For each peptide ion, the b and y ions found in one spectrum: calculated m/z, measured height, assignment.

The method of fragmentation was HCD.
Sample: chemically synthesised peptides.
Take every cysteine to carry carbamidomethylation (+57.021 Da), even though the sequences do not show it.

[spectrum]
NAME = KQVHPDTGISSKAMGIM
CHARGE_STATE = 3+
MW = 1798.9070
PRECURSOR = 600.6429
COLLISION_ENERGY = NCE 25
Mass | Abundance % | label
---: | ---: | ---:
150.06 | 92 | y1
353.19 | 28 | b6++
356.23 | 13 | b3
403.71 | 13 | b7++
412.70 | 3 | y8++
432.22 | 36 | b8++
451.20 | 3 | y4
469.25 | 3 | y9++
488.76 | 59 | b9++
493.29 | 62 | b4
532.28 | 15 | b10++
650.34 | 5 | y6
654.32 | 38 | y13++
675.36 | 26 | b13++
722.85 | 8 | y14++
737.37 | 15 | y7
740.88 | 21 | b14++
769.39 | 41 | b15++
772.38 | 5 | y15++
824.40 | 59 | y8
825.94 | 100 | b16++
836.41 | 8 | y16++
863.44 | 18 | b8
937.48 | 15 | y9
976.52 | 10 | b9
994.51 | 8 | y10
1095.55 | 8 | y11

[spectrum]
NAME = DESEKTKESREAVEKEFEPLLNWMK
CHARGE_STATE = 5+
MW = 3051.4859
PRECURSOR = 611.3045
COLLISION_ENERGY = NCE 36
Mass | Abundance % | label
---: | ---: | ---:
147.11 | 54 | y1
245.08 | 70 | b2
278.15 | 46 | y2
295.13 | 3 | b5++
332.11 | 8 | b3
346.18 | 6 | y5++
451.25 | 76 | y7++
461.15 | 3 | b4
464.23 | 38 | y3
474.22 | 2 | b8++
497.24 | 1 | b13+++
515.77 | 2 | y8++
540.26 | 4 | b14+++
578.28 | 88 | y4
582.96 | 5 | b15+++
621.65 | 5 | y15+++
625.97 | 15 | b16+++
660.31 | 9 | b11++
674.99 | 14 | b17+++
691.36 | 100 | y5
695.83 | 9 | b12++
702.69 | 7 | y17+++
717.88 | 4 | y11++
718.01 | 37 | b18+++
745.36 | 23 | b13++
745.71 | 3 | y18+++
750.36 | 27 | b19+++
782.40 | 11 | y12++
788.05 | 19 | b20+++
804.44 | 24 | y6
809.88 | 32 | b14++
818.39 | 15 | b7
822.09 | 4 | y20+++
873.93 | 8 | b15++
901.50 | 59 | y7
938.45 | 8 | b16++
1030.54 | 7 | y8
1076.51 | 4 | b18++

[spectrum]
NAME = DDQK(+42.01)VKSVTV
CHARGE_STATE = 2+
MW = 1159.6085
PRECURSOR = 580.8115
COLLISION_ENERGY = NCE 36
Mass | Abundance % | label
---: | ---: | ---:
118.09 | 32 | y1
219.13 | 100 | y2
231.06 | 23 | b2
359.12 | 19 | b3
422.21 | 2 | b7++
522.27 | 2 | b9++
529.23 | 81 | b4
533.33 | 31 | y5
628.29 | 26 | b5
632.40 | 19 | y6
756.39 | 1 | b6
802.50 | 11 | y7
843.42 | 28 | b7
942.49 | 8 | b8
1043.54 | 2 | b9

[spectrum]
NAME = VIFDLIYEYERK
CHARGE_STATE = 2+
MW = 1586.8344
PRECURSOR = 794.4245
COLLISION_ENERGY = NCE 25
Mass | Abundance % | label
---: | ---: | ---:
213.16 | 38 | b2
303.21 | 12 | y2
475.26 | 38 | b4
588.34 | 38 | b5
595.32 | 25 | y4
688.35 | 100 | y10++
701.42 | 25 | b6
724.36 | 25 | y5
744.89 | 12 | y11++
887.43 | 88 | y6
1000.51 | 50 | y7
1113.59 | 25 | y8
1228.62 | 25 | y9
1375.69 | 38 | y10

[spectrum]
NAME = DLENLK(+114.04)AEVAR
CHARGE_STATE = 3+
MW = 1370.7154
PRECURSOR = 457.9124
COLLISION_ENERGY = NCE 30
Mass | Abundance % | label
---: | ---: | ---:
175.12 | 11 | y1
229.12 | 20 | b2
246.16 | 14 | y2
273.16 | 1 | y5++
345.22 | 29 | y3
358.16 | 6 | b3
394.22 | 15 | y6++
450.77 | 13 | y7++
472.20 | 8 | b4
474.27 | 36 | y4
507.79 | 3 | y8++
545.30 | 100 | y5
572.31 | 4 | y9++
585.29 | 10 | b5
599.31 | 2 | b10++
787.44 | 13 | y6
900.53 | 4 | y7

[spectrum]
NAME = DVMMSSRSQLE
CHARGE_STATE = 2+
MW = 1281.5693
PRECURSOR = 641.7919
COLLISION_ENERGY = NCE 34
Mass | Abundance % | label
---: | ---: | ---:
148.06 | 54 | y1
215.10 | 90 | b2
261.14 | 23 | y2
346.14 | 31 | b3
534.74 | 3 | y9++
632.34 | 20 | y5
719.37 | 26 | y6
806.40 | 100 | y7
894.38 | 4 | b8
937.44 | 69 | y8
1022.44 | 22 | b9
1068.48 | 48 | y9
1135.52 | 4 | b10

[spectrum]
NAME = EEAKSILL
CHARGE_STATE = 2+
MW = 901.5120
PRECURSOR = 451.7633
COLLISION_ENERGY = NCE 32
Mass | Abundance % | label
---: | ---: | ---:
132.10 | 100 | y1
245.19 | 26 | y2
259.09 | 8 | b2
330.13 | 3 | b3
458.22 | 5 | b4
545.26 | 9 | b5
573.40 | 4 | y5
644.43 | 11 | y6
658.34 | 14 | b6
771.42 | 5 | b7
773.48 | 1 | y7